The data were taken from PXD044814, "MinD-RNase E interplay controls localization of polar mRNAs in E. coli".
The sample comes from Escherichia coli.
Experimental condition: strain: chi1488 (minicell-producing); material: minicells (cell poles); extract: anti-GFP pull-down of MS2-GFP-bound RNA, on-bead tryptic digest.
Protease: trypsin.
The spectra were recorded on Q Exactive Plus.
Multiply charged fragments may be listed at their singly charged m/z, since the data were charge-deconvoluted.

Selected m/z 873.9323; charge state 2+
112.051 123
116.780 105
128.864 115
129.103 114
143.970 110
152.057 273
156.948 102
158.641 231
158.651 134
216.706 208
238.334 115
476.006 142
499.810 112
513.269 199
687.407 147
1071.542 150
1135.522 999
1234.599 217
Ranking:
1. AAGAELVGM[+15.9949]EDLADQIK (tentative, 60%)
Observed mass: 1745.850 Da
Fragment ions: 687.407 is y6 | 1135.522 is y10 | 1234.599 is y11 | 513.269 is b6 | 129.103 is y1-H2O